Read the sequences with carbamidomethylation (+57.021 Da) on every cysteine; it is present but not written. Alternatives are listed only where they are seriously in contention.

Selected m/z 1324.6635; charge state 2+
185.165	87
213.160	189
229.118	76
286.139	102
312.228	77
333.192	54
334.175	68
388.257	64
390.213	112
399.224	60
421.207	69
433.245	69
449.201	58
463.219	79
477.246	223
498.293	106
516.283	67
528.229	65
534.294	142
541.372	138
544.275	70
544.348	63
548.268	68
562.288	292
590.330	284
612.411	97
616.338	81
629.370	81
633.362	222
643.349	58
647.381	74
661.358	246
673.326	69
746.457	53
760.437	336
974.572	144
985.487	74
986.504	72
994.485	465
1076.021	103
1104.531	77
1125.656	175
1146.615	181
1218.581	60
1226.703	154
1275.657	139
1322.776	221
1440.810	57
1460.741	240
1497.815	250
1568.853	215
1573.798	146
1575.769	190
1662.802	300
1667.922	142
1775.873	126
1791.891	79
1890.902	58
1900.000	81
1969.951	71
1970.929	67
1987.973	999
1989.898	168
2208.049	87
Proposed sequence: LVVEGYPDLSDGQEGDTIGILSGWK
Confidence in the match: 99%
PTMs: none
Calculated mass: 2647.3017 Da
Backbone bonds with an ion: 18 of 24
Identified fragments:
y(2) 333.192
y(3) 390.213
y(4) 477.246
y(5) 590.330
y(7) 760.437
y(9) 974.572
y(11) 1146.615
y(12) 1275.657
y(14) 1460.741
y(15) 1575.769
y(16) 1662.802
y(17) 1775.873
y(18) 1890.902
y(19) 1987.973
y(19)++ 994.485
y(20)++ 1076.021
y(21) 2208.049
y(21)++ 1104.531
y(23)++ 1218.581
b(2) 213.160
b(3) 312.228
b(5) 498.293
b(6) 661.358
y(19)-H2O 1969.951
y(19)-NH3 1970.929
y(19)-H2O++ 985.487
b(6)-H2O 643.349
a(2) 185.165
a(6) 633.362
internal VE 229.118
internal VEG 286.139
internal VEGY 449.201
internal PDLSD 528.229

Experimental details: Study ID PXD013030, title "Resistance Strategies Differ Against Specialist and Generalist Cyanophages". The sample: organism: Synechococcus; treatment: cyanophage infection. Digestion of the proteins employed trypsin. Mass spectrometer: Q Exactive. Fragmentation method: HCD.